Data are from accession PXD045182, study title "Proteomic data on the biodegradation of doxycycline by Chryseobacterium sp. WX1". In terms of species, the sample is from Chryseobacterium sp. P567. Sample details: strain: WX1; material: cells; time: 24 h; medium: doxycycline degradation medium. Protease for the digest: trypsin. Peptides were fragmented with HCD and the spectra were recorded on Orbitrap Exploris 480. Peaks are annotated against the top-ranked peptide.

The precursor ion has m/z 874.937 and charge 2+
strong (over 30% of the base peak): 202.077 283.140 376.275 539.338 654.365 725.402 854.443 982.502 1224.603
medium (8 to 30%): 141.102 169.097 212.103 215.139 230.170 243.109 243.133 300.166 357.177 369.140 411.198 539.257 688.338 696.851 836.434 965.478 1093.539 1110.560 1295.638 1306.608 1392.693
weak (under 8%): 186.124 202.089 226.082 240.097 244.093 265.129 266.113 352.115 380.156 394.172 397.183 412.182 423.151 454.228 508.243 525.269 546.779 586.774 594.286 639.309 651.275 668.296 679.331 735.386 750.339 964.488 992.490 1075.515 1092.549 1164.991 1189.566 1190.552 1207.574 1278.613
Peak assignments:
m/z 141.102: internal PA-CO
m/z 169.097: internal PA
m/z 212.103: internal NP
m/z 215.139: a2
m/z 226.082: internal EN-H2O
m/z 230.170: tag ion
m/z 243.109: internal NQ
m/z 243.133: b2
m/z 244.093: internal EN
m/z 283.140: internal NPA
m/z 357.177: b3
m/z 376.275: y1
m/z 397.183: internal NPAN
m/z 411.198: internal PANQ
m/z 412.182: internal ENPA
m/z 454.228: b4
m/z 508.243: b5-NH3
m/z 525.269: b5
m/z 539.257: internal PANQQ
m/z 539.338: y2
m/z 546.779: y7-H2O 2+
m/z 639.309: b6
m/z 654.365: y3
m/z 668.296: internal PANQQE
m/z 688.338: y10-NH3 2+
m/z 696.851: y10 2+
m/z 725.402: y4
m/z 750.339: b7-NH3
m/z 836.434: y5-H2O
m/z 854.443: y5
m/z 964.488: y6-H2O
m/z 965.478: y6-NH3
m/z 982.502: y6
m/z 1092.549: y7-H2O
m/z 1093.539: y7-NH3
m/z 1110.560: y7
m/z 1207.574: y8-NH3
m/z 1224.603: y8
m/z 1278.613: y9-NH3
m/z 1295.638: y9
m/z 1392.693: y10
Candidate peptides:
1) LENPANQQEADYK[+229.1629] (high, 99%)
PTMs: a TMT 6/10/11-plex tag on K13
Calculated mass: 1747.8580 Da
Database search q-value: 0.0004
Precursor neutral mass: 1747.859 Da
Residues the ladder does not order: L1-E2